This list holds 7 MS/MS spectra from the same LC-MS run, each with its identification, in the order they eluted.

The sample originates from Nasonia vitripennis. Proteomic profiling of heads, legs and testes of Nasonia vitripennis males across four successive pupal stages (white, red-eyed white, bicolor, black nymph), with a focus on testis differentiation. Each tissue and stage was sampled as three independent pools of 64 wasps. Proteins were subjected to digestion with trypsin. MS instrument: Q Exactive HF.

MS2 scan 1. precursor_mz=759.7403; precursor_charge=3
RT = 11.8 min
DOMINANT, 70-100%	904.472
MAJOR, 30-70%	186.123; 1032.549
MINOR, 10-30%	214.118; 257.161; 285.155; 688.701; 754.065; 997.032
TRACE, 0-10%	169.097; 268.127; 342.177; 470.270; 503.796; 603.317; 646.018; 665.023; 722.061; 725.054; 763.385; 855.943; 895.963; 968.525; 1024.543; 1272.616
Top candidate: NVAGKPGKPRPSTAQTARPSQE (confidence 0.90)
Fragment ions:
186.12: a2
214.12: b2
257.16: a3
268.13: b3-NH3
285.16: b3
342.18: b4
470.27: b5
665.02: y19+++
688.70: y20+++
754.07: precursor-NH3+++
763.39: y14++
855.94: y16++
895.96: y17-NH3++
904.47: y17++
968.53: y18++
997.03: y19++
1032.55: y20++
1272.62: y12

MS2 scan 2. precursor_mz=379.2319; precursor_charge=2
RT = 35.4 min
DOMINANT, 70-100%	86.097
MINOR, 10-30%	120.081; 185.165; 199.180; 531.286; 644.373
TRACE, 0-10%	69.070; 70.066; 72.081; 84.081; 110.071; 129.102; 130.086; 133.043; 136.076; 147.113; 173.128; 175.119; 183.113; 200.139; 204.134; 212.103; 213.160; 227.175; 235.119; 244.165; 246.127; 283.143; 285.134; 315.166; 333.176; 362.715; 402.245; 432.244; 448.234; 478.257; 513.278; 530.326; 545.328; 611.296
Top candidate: ILEGAVR (confidence 0.90)
Fragment ions:
72.08: immonium V
86.10: immonium L/I
175.12: y1
199.18: a2
227.18: b2
402.25: y4
513.28: y5-H2O
531.29: y5
644.37: y6

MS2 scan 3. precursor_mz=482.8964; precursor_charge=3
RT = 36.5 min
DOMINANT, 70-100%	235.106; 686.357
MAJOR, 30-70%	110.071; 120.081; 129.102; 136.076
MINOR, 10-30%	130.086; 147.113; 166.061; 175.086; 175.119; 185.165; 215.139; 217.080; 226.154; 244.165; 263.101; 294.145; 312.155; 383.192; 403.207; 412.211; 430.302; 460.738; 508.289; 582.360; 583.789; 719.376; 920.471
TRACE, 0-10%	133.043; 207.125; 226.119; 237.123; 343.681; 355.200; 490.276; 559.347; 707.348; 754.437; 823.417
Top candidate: DFYTPHPNVSNR (confidence 0.90)
Fragment ions:
110.07: immonium H
120.08: immonium F
136.08: immonium Y
175.12: y1
235.11: a2
263.10: b2
343.68: y6++
403.21: y7-H2O++
412.21: y7++
460.74: y8++
583.79: y10-H2O++
686.36: y6
823.42: y7
920.47: y8

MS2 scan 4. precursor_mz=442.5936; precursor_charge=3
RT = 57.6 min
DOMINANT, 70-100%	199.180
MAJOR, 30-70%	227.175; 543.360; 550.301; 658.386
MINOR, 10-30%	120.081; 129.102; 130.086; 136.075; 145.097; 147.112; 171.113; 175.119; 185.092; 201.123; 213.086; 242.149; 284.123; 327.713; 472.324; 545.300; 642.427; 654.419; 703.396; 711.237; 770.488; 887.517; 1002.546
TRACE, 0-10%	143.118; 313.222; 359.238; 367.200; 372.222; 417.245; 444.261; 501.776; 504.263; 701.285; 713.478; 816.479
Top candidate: LLPDAIAKDIEK (confidence 0.99)
Fragment ions:
129.10: y1-H2O
130.09: y1-NH3
147.11: y1
199.18: a2
227.18: b2
284.12: internal-PDA
313.22: internal-IAK
367.20: y10+++
444.26: y8++
501.78: y9++
504.26: y4
550.30: y10++
703.40: y6
816.48: y7
887.52: y8
1002.55: y9

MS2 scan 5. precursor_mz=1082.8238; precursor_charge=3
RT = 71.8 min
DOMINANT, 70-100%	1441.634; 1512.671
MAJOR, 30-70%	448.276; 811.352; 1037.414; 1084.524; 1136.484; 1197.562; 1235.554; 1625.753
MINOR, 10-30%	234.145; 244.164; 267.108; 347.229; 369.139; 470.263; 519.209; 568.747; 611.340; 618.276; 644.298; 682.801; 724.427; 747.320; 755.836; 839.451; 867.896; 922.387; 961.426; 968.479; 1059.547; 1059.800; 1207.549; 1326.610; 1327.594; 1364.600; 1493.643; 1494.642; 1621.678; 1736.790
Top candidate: RKDEDYDDVVEEQLADEDNEDLYTLSK (confidence 0.99)
Fragment ions:
234.15: y2
347.23: y3
448.28: y4
519.21: b8++
568.75: b9++
611.34: y5
618.28: b10++
644.30: b5
682.80: b11++
724.43: y6
747.32: b12++
811.35: b13++
839.45: y7
867.90: b14++
922.39: b7
1037.41: b8
1136.48: b9
1197.56: y10
1235.55: b10
1326.61: y11
1364.60: b11
1441.63: y12
1493.64: b12
1494.64: b12 13C
1512.67: y13
1625.75: y14
1736.79: y15-NH3

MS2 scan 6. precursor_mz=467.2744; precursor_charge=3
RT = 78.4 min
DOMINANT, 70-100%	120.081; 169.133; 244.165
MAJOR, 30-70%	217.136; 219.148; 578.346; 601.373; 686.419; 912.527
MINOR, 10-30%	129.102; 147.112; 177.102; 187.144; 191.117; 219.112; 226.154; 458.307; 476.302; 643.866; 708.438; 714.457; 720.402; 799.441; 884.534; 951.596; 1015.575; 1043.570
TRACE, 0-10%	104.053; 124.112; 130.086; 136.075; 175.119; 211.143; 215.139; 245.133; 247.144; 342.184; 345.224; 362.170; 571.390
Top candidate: LMGFPDRLLLPK (confidence 0.99)
Fragment ions:
104.05: immonium M
120.08: immonium F
129.10: y1-H2O
130.09: y1-NH3
147.11: y1
211.14: internal-LP
217.14: a2
226.15: y2-H2O
244.17: y2
245.13: b2
476.30: y8++
578.35: y10++
643.87: y11++
708.44: internal-PDRLLL
951.60: y8
1015.58: a9
1043.57: b9

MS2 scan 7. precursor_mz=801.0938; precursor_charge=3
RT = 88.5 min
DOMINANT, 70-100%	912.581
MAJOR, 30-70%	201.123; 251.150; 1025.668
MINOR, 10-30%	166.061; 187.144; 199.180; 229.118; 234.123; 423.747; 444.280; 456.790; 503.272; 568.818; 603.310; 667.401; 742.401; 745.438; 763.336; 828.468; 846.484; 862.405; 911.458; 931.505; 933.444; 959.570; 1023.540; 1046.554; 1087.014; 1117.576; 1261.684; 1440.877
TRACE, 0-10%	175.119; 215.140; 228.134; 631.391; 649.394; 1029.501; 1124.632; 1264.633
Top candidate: QLVQNPETLIFALAVC[Carbamidomethyl]AQQEK picked at isotope +1 (confidence 0.90)
Fragment ions:
603.31: y5
763.34: y6
862.41: y7
933.44: y8
1023.54: b9
1029.50: y9-NH3
1117.58: y10
1264.63: y11
Probable co-eluting peptide: LHPVALNTISTNILPEILTLVK, 3+, precursor 800.48. Ions: b2 251.15, b6 631.39, b7 745.44, b8 846.48, b9 959.57, b12 1261.68